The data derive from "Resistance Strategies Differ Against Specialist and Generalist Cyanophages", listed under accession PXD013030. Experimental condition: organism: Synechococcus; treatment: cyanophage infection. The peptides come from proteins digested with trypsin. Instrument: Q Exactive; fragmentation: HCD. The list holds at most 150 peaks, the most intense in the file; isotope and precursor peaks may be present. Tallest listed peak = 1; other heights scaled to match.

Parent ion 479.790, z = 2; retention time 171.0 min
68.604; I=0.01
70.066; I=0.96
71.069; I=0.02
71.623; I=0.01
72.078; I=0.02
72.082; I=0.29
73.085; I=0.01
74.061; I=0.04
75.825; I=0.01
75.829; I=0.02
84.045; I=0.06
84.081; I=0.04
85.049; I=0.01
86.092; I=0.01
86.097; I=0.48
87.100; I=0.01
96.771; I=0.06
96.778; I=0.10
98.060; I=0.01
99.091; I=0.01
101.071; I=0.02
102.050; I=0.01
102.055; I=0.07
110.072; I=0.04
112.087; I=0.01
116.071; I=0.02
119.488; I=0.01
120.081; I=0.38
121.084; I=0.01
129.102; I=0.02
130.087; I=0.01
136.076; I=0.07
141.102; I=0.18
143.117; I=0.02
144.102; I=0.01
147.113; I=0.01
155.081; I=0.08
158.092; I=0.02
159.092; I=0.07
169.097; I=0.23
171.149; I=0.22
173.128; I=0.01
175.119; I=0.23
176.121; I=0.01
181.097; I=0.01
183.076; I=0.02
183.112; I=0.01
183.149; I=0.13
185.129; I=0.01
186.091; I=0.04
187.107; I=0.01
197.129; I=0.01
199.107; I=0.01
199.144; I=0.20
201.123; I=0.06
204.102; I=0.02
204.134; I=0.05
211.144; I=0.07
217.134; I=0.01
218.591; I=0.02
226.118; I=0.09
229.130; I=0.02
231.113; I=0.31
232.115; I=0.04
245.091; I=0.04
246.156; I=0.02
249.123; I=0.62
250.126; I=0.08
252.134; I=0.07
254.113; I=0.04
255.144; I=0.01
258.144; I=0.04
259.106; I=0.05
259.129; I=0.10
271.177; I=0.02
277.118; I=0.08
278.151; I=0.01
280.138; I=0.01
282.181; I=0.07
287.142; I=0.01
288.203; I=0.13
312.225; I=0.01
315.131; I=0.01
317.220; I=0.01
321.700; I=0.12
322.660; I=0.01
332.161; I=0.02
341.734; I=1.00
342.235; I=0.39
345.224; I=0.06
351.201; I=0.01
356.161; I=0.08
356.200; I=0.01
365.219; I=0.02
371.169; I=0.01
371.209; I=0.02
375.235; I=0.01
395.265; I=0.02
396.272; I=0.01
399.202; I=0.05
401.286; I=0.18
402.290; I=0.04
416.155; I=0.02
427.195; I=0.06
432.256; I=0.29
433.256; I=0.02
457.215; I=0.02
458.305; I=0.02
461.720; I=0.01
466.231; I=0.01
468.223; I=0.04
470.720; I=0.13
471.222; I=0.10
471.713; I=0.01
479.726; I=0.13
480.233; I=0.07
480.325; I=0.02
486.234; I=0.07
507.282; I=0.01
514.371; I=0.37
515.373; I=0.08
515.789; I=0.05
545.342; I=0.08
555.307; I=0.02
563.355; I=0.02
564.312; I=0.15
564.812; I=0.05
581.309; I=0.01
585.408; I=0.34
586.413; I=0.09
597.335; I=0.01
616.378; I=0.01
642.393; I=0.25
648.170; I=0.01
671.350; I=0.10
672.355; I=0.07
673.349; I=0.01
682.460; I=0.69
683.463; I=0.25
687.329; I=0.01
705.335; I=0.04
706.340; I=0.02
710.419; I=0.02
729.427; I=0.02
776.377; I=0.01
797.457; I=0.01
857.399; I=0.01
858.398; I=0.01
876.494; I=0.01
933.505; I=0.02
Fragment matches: 175.119: y1, 288.203: y2, 401.286: y3, 514.371: y4, 585.408: y5, 682.460: y6, 341.734: y6^2+, 277.118: b2, 158.092: y1-17, 271.177: y2-17, 259.106: b2-18, 356.161: b3-18, 427.195: b4-18, 102.055: a1, 249.123: a2, 141.102: internal PA-28, 169.097: internal PA, 185.129: internal AL, 282.181: internal PAL, 395.265: internal PALI, 70.066: Imm-P, 84.045: Imm-E-18, 86.097: Imm-L/I, 112.087: Imm-R-17, 120.081: Imm-F, 71.069: Imm-P isotope, 85.049: Imm-E-18 isotope, 87.100: Imm-L/I isotope, 121.084: Imm-F isotope, 176.121: y1 isotope, 250.126: a2 isotope, 342.235: y6^2+ isotope, 396.272: internal PALI isotope, 402.290: y3 isotope, 515.373: y4 isotope, 586.413: y5 isotope, 683.463: y6 isotope
Suggested sequence: EFPALILR, probability 0.50; else EFPALLLR, probability 0.50
Measured neutral mass: 957.565 Da